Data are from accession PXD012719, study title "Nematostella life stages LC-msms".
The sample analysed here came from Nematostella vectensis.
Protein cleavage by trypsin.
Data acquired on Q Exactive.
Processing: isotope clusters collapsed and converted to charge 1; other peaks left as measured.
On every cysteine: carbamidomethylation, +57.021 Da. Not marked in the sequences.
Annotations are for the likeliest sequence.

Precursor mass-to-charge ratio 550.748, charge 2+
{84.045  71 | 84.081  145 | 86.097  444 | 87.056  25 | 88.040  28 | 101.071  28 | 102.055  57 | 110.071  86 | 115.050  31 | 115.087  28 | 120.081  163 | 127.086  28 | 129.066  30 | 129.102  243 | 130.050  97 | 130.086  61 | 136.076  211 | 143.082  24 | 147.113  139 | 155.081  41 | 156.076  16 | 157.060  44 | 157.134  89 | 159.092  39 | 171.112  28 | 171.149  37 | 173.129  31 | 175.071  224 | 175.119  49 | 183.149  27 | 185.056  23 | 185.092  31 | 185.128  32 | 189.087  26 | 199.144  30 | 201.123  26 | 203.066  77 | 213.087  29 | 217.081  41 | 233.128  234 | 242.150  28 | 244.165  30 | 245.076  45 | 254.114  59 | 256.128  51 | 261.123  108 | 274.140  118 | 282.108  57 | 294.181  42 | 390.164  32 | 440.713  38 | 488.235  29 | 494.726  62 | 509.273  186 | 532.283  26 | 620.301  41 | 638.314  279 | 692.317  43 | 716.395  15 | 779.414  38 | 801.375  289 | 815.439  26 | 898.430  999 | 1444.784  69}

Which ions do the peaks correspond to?
84.045,E-H2O immonium
84.081,K-NH3 immonium
87.056,internal GG-CO
88.040,a1
102.055,E immonium
115.050,internal GG
120.081,F immonium
129.102,y1-H2O
130.086,y1-NH3
136.076,Y immonium
147.113,y1
175.071,a2
185.056,b2-H2O
185.092,internal SP
203.066,b2
233.128,internal PY-CO
261.123,internal PY
282.108,b3-H2O
294.181,y2
390.164,internal PYE
440.713,y8-H2O^2+
509.273,y5
620.301,y6-H2O
638.314,y6
801.375,y7
898.430,y8

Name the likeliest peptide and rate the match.
1. DSPYEGGTFK, 0.99

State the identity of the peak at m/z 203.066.
For m/z 203.066, the assignment is b2: the first 2 residues (DS), charge 1+.

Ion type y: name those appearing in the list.
y1, y2, y5, y6, y7 and y8.

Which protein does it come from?
UBC core domain-containing protein (NEMVEDRAFT_v1g137658, A7S6Q0), residues 46 to 55.

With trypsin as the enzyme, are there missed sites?
No missed sites.